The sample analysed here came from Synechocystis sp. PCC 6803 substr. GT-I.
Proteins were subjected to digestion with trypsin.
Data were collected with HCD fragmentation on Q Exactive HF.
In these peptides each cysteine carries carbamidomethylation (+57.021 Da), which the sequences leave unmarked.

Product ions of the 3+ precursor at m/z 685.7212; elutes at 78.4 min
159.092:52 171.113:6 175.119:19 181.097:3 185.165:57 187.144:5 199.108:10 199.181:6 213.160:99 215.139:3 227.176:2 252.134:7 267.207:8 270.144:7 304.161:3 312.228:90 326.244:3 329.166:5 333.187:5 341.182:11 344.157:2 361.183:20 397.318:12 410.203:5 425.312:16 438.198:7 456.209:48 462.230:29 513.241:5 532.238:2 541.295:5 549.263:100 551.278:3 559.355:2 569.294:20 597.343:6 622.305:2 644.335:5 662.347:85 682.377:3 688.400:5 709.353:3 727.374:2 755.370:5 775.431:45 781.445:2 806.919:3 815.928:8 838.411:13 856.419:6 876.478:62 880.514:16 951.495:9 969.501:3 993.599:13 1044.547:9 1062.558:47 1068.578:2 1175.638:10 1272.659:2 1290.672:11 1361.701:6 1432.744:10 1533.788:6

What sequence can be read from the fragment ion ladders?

The precursor has m/z 685.7212 and charge 3+, which gives a neutral mass of 2054.142 Da.

y series, C-terminal end first, starting from the mass of water plus a proton (19.018):
y1 175.119: +156.101 = R
y2 304.161: +129.042 = E
y3 361.183: +57.022 = G
y4 462.230: +101.047 = T
y5 549.263: +87.033 = S
y6 662.347: +113.084 = L/I
y7 775.431: +113.084 = L/I
y8 876.478: +101.047 = T
y9 1062.558: +186.080 = W
y10 1175.638: +113.080 = L/I
y11 1290.672: +115.034 = D
y12 1361.701: +71.029 = A
y13 1432.744: +71.043 = A
y14 1533.788: +101.044 = T
Subtracting the last y ion from MH+: 521.36 = a stretch that the mass alone does not identify

From a start of one proton (1.007), the b ions read from the N-terminal end:
b2 213.160: +212.153 = perhaps L/I + V (order unknown)
b3 312.228: +99.068 = V
b4 425.312: +113.084 = L/I
b? 880.514: +455.202 = a stretch that the mass alone does not identify
b? 993.599: +113.085 = L/I

Joining the ladders at b 425.312 and y 1533.788: 97.06 = P

Putting the steps together: <212.153>VLPTAADLWTLLSTGER. This is not a full sequence. Each L may be isoleucine.

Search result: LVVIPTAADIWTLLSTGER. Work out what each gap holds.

Gap 212.153 -> LV (212.152)
Peptide mass: 2054.141 Da (calculated).

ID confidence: very strong, 99%
Fragment assignments: y1 = 175.12, y2 = 304.16, y3 = 361.18, y3(2+) = 181.10, y4 = 462.23, y5 = 549.26, y6 = 662.35, y7 = 775.43, y8 = 876.48, y9 = 1062.56, y10 = 1175.64, y11 = 1290.67, y12 = 1361.70, y13 = 1432.74, y14 = 1533.79, y15(2+) = 815.93, b2 = 213.16, b3 = 312.23, b4 = 425.31, b9 = 880.51, b10 = 993.60, y3-17 = 344.16, y5-17 = 532.24, y6-18 = 644.34, y9-18 = 1044.55, y11-18 = 1272.66, y15-18(2+) = 806.92, a2 = 185.17, a4 = 397.32, internal-PT-28 = 171.11, internal-TL-28 = 187.14, internal-PT = 199.11, internal-LL-28 = 199.18, internal-TL = 215.14, internal-LL = 227.18, internal-PTA-18 = 252.13, internal-PTA = 270.14, internal-PTAA = 341.18, internal-PTAAD = 456.21, internal-PTAADI = 569.29, Imm-W = 159.09